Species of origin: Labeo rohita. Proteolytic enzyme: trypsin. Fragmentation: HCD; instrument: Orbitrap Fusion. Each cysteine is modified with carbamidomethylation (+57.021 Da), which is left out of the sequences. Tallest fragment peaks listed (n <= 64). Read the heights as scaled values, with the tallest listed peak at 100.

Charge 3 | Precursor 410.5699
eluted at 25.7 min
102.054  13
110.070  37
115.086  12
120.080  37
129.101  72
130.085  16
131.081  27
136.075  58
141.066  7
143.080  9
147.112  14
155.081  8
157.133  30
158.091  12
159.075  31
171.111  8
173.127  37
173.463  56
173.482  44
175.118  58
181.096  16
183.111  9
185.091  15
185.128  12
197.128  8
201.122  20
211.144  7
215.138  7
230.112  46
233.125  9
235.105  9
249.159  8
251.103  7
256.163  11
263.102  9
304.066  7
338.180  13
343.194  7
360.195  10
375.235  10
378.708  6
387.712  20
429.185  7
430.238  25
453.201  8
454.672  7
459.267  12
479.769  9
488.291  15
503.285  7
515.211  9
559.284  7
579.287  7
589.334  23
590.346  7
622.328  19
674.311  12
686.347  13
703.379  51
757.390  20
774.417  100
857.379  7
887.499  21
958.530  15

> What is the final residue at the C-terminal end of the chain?
R = arginine.

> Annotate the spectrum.
175.118 -> y1 +R, 488.291 -> y4 +ANK, 589.334 -> y5 +T, 703.379 -> y6 +N, 774.417 -> y7 +A, 387.712 -> y7^2, 887.499 -> y8 +L, 958.530 -> y9 +A, 479.769 -> y9^2, 201.122 -> b2 +IS, 343.194 -> b4 +AA, 158.091 -> y1-NH3, 686.347 -> y6-NH3, 757.390 -> y7-NH3, 378.708 -> y7-H2O^2, 183.111 -> b2-H2O, 173.127 -> a2, 230.112 -> int. SAA, 256.163 -> int. AAL

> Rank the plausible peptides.
ISAALANTANKR (confidence 0.99)